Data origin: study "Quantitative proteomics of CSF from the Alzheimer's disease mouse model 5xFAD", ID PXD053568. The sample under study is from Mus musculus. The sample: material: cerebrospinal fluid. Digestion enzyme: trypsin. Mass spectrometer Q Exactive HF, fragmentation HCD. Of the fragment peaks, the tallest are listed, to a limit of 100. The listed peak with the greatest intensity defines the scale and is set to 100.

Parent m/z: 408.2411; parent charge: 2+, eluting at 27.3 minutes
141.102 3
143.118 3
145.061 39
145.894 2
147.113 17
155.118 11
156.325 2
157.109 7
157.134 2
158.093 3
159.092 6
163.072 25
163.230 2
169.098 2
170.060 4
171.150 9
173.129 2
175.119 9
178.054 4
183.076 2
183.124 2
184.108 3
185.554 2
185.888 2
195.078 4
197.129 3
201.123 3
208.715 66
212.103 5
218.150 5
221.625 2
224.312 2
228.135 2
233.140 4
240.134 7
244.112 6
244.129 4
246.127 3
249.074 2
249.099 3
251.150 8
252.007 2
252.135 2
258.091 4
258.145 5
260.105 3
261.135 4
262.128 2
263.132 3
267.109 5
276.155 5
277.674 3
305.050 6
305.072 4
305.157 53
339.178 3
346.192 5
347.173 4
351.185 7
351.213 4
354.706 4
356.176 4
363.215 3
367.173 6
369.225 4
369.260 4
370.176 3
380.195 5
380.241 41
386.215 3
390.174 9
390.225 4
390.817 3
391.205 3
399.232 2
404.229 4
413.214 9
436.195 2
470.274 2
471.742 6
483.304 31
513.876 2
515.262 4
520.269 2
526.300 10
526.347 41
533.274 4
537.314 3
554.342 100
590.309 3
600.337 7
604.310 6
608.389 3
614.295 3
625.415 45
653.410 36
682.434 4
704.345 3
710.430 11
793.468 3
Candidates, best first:
* RLVNAVGS, fairly confident, 95%
Elemental formula: C34H62N12O11 | Monoisotopic mass: 814.4661 Da | Precursor error: +1.9 ppm | Share of listed intensity explained: 41% | Bonds covered: 5 of 7 | Protein: Secretogranin-2 (Scg2, Q03517) | Observed mass: 814.468 Da | Cleavage: one end was not made by the enzyme | Residues whose order the peaks leave open: R1-V3
Fragment annotation:
y2-H2O 145.061
y2 163.072
internal AVG 228.135
y3-H2O 244.129
b5 2+ 277.674
b3 369.260
prec-H2O 2+ 399.232
b4 483.304
a5 526.347
b5-NH3 537.314
b5 554.342
a6 625.415
b6 653.410
a7 682.434
b7 710.430